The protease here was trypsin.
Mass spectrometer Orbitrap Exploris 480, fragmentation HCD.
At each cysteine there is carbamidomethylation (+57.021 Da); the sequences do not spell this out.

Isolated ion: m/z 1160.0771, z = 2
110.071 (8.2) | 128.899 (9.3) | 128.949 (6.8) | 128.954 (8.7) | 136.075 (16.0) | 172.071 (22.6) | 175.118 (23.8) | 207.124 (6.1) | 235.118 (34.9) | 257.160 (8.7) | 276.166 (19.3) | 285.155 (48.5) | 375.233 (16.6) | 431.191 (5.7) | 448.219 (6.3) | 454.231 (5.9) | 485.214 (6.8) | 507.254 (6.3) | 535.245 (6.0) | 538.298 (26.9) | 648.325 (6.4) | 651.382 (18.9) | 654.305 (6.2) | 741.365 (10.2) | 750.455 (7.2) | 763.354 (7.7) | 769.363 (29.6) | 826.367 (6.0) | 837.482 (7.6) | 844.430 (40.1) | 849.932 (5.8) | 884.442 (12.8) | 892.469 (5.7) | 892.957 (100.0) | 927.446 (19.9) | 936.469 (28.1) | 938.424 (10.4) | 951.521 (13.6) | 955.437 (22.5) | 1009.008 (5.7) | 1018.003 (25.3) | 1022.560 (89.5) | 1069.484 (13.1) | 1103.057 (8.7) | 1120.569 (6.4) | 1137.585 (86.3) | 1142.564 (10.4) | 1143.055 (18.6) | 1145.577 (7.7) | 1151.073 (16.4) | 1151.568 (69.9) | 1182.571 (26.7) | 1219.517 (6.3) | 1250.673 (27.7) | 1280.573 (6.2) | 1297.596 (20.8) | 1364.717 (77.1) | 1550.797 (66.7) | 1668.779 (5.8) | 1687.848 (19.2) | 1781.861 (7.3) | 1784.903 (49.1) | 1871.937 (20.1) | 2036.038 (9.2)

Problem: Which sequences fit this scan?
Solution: NGIYSPHWNLN(deam)ANSVIYVTR - 99%

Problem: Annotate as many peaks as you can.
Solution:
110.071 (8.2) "imm. H" | 128.899 (9.3) "unknown" | 128.949 (6.8) "unknown" | 128.954 (8.7) "unknown" | 136.075 (16.0) "imm. Y" | 172.071 (22.6) "b2" | 175.118 (23.8) "y1" | 207.124 (6.1) "int(PH-28)" | 235.118 (34.9) "int(PH)" | 257.160 (8.7) "a3" | 276.166 (19.3) "y2" | 285.155 (48.5) "b3" | 375.233 (16.6) "y3" | 431.191 (5.7) "b4-17" | 448.219 (6.3) "b4" | 454.231 (5.9) "unknown" | 485.214 (6.8) "int(YSPH)" | 507.254 (6.3) "a5" | 535.245 (6.0) "b5" | 538.298 (26.9) "y4" | 648.325 (6.4) "int(PHWNL)" | 651.382 (18.9) "y5" | 654.305 (6.2) "unknown" | 741.365 (10.2) "a7" | 750.455 (7.2) "y6" | 763.354 (7.7) "int(PHWNLN(deam))" | 769.363 (29.6) "b7" | 826.367 (6.0) "unknown" | 837.482 (7.6) "y7" | 844.430 (40.1) "y14(2+)" | 849.932 (5.8) "unknown" | 884.442 (12.8) "y15-17(2+)" | 892.469 (5.7) "unknown" | 892.957 (100.0) "y15(2+)" | 927.446 (19.9) "a8" | 936.469 (28.1) "y16(2+)" | 938.424 (10.4) "b8-17" | 951.521 (13.6) "y8" | 955.437 (22.5) "b8" | 1009.008 (5.7) "y17-18(2+)" | 1018.003 (25.3) "y17(2+)" | 1022.560 (89.5) "y9" | 1069.484 (13.1) "b9" | 1103.057 (8.7) "y19(2+)" | 1120.569 (6.4) "y10-17" | 1137.585 (86.3) "y10" | 1142.564 (10.4) "unknown" | 1143.055 (18.6) "unknown" | 1145.577 (7.7) "unknown" | 1151.073 (16.4) "precursor-18(2+)" | 1151.568 (69.9) "precursor-17(2+)" | 1182.571 (26.7) "b10" | 1219.517 (6.3) "unknown" | 1250.673 (27.7) "y11" | 1280.573 (6.2) "b11-17" | 1297.596 (20.8) "b11" | 1364.717 (77.1) "y12" | 1550.797 (66.7) "y13" | 1668.779 (5.8) "b15" | 1687.848 (19.2) "y14" | 1781.861 (7.3) "b16" | 1784.903 (49.1) "y15" | 1871.937 (20.1) "y16" | 2036.038 (9.2) "unknown"

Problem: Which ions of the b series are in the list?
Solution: b2, b3, b4, b5, b7, b8, b9, b10, b11, b15 and b16.

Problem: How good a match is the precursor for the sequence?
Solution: m/z calculated: 1160.0795. Resulting error: -2.0 ppm.